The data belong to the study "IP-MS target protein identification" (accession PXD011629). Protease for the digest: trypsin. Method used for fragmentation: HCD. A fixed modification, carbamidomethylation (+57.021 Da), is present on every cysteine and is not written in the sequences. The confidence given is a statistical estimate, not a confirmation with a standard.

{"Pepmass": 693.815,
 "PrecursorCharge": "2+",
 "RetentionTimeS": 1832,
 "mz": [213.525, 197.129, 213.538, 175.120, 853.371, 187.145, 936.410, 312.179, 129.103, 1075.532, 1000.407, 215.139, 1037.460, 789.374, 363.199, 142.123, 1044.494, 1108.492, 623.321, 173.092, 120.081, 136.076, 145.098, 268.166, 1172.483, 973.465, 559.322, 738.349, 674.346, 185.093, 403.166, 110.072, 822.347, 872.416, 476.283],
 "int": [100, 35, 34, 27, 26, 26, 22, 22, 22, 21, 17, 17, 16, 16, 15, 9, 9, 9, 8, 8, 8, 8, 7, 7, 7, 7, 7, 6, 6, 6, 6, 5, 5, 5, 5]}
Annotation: y1 +R = 175.120, y3 +ST = 363.199, y4 +L = 476.283, y5 +M[Oxidation] = 623.321, y6 +D = 738.349, y7 +D = 853.371, y8 +M[Oxidation] = 1000.407, y10 +AT = 1172.483, b2 +IT = 215.139, y5-64 = 559.322, y6-64 = 674.346, y7-64 = 789.374, y8-64 = 936.410, y9-64 = 1037.460, y10-64 = 1108.492, b2-18 = 197.129, b3-18 = 268.166, a2 = 187.145
Plausible peptides:
1. ITATM[Oxidation]DDM[Oxidation]LSTR, probability 99%
Modifications: oxidation on M5 and oxidation on M8
Molecular formula: C54H95N15O23S2
Theoretical neutral mass: 1385.6167 Da
Explained intensity: 49%
Bonds covered: 8 of 11